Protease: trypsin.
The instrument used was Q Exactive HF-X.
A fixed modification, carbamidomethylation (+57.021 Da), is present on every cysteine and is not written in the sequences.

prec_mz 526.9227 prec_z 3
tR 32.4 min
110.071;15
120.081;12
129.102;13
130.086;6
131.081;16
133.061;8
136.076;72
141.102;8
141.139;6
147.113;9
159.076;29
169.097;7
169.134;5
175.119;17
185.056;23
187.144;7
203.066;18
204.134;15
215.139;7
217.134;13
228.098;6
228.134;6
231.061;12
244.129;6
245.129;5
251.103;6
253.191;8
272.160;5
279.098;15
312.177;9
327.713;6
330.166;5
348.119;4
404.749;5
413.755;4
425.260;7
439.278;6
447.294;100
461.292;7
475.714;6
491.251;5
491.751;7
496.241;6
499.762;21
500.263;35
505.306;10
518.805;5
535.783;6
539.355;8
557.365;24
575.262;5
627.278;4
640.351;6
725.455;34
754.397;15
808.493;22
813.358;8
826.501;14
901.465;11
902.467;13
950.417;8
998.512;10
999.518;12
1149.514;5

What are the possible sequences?
TGSAIAQHWMYEGK (prob. 90%)

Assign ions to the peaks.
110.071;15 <immonium H>
120.081;12 <unassigned>
129.102;13 <y1-18>
130.086;6 <y1-17>
131.081;16 <a2>
133.061;8 <unassigned>
136.076;72 <immonium Y>
141.102;8 <unassigned>
141.139;6 <unassigned>
147.113;9 <y1>
159.076;29 <b2>
169.097;7 <unassigned>
169.134;5 <unassigned>
175.119;17 <unassigned>
185.056;23 <unassigned>
187.144;7 <unassigned>
203.066;18 <unassigned>
204.134;15 <y2>
215.139;7 <unassigned>
217.134;13 <unassigned>
228.098;6 <b3-18>
228.134;6 <unassigned>
231.061;12 <unassigned>
244.129;6 <unassigned>
245.129;5 <unassigned>
251.103;6 <unassigned>
253.191;8 <unassigned>
272.160;5 <int. SAI>
279.098;15 <unassigned>
312.177;9 <unassigned>
327.713;6 <unassigned>
330.166;5 <unassigned>
348.119;4 <unassigned>
404.749;5 <unassigned>
413.755;4 <unassigned>
425.260;7 <unassigned>
439.278;6 <unassigned>
447.294;100 <unassigned>
461.292;7 <unassigned>
475.714;6 <y7(2+)>
491.251;5 <unassigned>
491.751;7 <unassigned>
496.241;6 <y4>
499.762;21 <unassigned>
500.263;35 <unassigned>
505.306;10 <unassigned>
518.805;5 <unassigned>
535.783;6 <unassigned>
539.355;8 <unassigned>
557.365;24 <unassigned>
575.262;5 <y9(2+)>
627.278;4 <y5>
640.351;6 <unassigned>
725.455;34 <unassigned>
754.397;15 <unassigned>
808.493;22 <unassigned>
813.358;8 <y6>
826.501;14 <unassigned>
901.465;11 <unassigned>
902.467;13 <unassigned>
950.417;8 <y7>
998.512;10 <unassigned>
999.518;12 <unassigned>
1149.514;5 <y9>

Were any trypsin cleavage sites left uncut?
No, none.

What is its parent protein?
ATP synthase subunit alpha (atpA, P9WPU7, Mycobacterium tuberculosis), residues 252 to 265.